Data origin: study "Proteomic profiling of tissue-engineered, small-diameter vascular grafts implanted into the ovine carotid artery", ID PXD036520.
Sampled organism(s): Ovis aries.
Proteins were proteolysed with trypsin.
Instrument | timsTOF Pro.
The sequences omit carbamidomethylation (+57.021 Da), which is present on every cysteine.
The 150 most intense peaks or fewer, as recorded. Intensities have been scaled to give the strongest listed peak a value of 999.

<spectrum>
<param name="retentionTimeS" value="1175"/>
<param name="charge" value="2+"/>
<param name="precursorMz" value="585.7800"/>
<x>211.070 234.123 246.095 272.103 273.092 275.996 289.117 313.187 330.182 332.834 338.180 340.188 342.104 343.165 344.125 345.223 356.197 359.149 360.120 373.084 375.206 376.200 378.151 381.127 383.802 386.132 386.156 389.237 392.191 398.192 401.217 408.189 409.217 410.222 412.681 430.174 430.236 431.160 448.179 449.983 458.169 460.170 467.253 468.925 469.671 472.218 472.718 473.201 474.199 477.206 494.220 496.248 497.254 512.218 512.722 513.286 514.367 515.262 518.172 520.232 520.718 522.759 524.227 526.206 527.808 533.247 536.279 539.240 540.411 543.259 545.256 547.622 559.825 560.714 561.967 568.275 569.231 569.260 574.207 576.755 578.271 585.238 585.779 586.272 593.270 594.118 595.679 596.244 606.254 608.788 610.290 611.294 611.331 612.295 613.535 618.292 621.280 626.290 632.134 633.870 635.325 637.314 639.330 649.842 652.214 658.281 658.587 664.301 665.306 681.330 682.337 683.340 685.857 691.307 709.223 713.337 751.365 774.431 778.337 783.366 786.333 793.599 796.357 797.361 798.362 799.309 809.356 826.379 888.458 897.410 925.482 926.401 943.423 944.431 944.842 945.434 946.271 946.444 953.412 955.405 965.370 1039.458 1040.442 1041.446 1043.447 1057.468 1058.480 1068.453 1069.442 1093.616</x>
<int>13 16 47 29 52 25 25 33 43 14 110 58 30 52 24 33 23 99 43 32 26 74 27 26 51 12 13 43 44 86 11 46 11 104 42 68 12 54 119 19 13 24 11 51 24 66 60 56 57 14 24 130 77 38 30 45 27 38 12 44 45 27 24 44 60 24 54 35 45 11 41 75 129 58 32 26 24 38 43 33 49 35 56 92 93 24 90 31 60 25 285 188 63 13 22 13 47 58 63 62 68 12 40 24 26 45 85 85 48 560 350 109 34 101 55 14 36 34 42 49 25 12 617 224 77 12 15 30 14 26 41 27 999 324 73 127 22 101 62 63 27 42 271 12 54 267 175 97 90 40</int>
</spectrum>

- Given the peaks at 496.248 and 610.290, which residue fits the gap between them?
  The difference is 114.042, which corresponds to asparagine (N), residue mass 114.043.

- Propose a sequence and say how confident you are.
  INFDANSAYR (confidence 0.99)

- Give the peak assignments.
  338.180 → y2
375.206 → b3
392.191 → y3-NH3
409.217 → y3
448.179 → internal NFDA
472.218 → y8++
472.718 → y8++ 13C
473.201 → b4-NH3
496.248 → y4
497.254 → y4 13C
520.232 → y9-H2O++
520.718 → y9-NH3++
543.259 → b5-H2O
585.779 → precursor++
593.270 → y5-NH3
610.290 → y5
611.294 → y5 13C
612.295 → y5 13C2
658.281 → b6-NH3
664.301 → y6-NH3
665.306 → y6-NH3 13C
681.330 → y6
682.337 → y6 13C
683.340 → y6 13C2
778.337 → y7-H2O
796.357 → y7
797.361 → y7 13C
798.362 → y7 13C2
926.401 → y8-NH3
943.423 → y8
944.431 → y8 13C
945.434 → y8 13C2
946.444 → y8 13C3
1039.458 → y9-H2O
1040.442 → y9-NH3
1041.446 → y9-NH3 13C
1057.468 → y9
1058.480 → y9 13C

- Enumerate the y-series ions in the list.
  y2, y3, y4, y5, y6, y7, y8 and y9.

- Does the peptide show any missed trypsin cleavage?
  There are none.

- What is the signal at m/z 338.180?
  m/z 338.180 corresponds to y2, i.e. the last 2 residues (YR), charge 1+.

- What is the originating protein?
  Succinate-CoA ligase ADP-forming subunit beta (SUCLA2, A0AC11DKJ9), residues 281 to 290.